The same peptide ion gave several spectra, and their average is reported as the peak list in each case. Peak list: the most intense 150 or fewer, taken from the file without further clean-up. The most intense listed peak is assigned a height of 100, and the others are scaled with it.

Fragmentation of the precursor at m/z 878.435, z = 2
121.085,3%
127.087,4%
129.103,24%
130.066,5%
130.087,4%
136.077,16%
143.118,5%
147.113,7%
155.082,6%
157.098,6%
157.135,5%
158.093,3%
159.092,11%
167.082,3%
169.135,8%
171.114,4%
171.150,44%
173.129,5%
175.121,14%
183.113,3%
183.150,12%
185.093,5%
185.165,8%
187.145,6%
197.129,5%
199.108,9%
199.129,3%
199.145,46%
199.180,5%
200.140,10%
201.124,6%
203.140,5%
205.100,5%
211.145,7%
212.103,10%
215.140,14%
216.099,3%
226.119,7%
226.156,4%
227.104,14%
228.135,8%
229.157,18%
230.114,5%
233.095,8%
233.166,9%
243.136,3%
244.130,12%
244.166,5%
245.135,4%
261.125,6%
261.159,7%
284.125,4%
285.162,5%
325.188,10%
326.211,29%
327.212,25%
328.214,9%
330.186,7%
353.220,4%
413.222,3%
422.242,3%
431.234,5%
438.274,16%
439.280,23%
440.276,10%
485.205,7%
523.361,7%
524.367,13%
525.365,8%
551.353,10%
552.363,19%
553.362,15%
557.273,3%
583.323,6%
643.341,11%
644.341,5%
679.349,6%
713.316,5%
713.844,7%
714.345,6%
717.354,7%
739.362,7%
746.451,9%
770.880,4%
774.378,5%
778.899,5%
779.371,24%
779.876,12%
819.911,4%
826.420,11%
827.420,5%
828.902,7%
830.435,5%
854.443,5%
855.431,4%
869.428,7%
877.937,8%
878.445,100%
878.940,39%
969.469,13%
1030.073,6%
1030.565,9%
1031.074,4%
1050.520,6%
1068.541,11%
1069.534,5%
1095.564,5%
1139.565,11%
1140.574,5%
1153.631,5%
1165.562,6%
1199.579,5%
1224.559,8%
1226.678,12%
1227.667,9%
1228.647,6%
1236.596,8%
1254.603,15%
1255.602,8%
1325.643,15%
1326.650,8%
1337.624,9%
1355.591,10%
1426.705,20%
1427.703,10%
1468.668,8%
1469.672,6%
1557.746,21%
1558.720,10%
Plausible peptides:
1) VVMTADAVKQVEEMLA + a sodium ion in place of a proton (+21.982 Da) (site open) [0.99]
Protein: Large ribosomal subunit protein uL4 (rplD, P60723)
Location: 186-201
Peak labels:
878.445	p++
199.145	b2
171.150	a2
878.940	p++ M+1
779.371	y14++
1557.746	y14
1426.705	y13
1254.603	y11
1325.643	y12
969.469	y8
779.876	y14++ M+1
1068.541	y9
1139.565	y10
1427.703	y13 M+1
1255.602	y11 M+1
1236.596	y11-H2O
1326.650	y12 M+1
330.186	b3
869.428	p-H2O++
485.205	y4
828.902	y15++
713.844	y13++
714.345	y13++ M+1
1050.520	y9-H2O
713.316	y6
1140.574	y10 M+1
431.234	b4
1069.534	y9 M+1
819.911	y15-H2O++
413.222	b4-H2O

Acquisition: In terms of species, the sample is from Escherichia coli. The method of fragmentation was HCD.